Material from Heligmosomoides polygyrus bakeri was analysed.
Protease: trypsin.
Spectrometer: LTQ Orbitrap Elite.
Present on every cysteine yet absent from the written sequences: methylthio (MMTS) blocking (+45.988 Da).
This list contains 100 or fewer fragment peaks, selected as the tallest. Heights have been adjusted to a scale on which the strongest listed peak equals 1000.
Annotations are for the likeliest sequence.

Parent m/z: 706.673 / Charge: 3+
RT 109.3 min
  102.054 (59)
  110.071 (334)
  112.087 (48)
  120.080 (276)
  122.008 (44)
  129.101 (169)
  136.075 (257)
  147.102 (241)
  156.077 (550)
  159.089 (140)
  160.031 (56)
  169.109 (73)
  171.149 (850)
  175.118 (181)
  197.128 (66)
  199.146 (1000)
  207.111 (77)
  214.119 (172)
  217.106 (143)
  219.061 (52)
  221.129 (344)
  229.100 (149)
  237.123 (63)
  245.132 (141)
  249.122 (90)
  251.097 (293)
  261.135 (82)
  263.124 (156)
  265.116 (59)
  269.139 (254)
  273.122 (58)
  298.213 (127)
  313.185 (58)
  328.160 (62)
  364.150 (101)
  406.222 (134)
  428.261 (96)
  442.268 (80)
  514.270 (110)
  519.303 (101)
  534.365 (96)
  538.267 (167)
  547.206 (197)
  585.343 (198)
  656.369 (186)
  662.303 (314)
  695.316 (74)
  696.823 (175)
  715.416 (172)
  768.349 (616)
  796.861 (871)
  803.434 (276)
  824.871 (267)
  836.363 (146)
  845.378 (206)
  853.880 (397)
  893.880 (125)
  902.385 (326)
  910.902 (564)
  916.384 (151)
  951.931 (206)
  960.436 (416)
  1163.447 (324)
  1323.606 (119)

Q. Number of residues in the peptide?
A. Number of residues: 19.

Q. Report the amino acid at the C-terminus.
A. Histidine, written H.

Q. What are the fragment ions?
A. 156.077 is y1+ +H, 406.222 is y3+ +HL, 519.303 is y4+ +L, 656.369 is y5+ +H, 803.434 is y6+ +F, 1323.606 is y11+, 662.303 is y11++, 768.349 is y13++ +PD, 796.861 is y14++ +G, 853.880 is y15++ +N, 910.902 is y16++ +N, 960.436 is y17++ +V, 199.146 is b2+ +VV, 298.213 is b3+ +V, 845.378 is y15-NH3++, 902.385 is y16-NH3++, 951.931 is y17-NH3++, 171.149 is a2+, 214.119 is internal VN, 313.185 is internal VVN, 328.160 is internal VNN, 110.071 is Imm-H, 120.080 is Imm-F

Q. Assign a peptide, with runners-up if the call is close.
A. VVVNNGPDGCQSVFHLHLH
Assignment confidence: 99%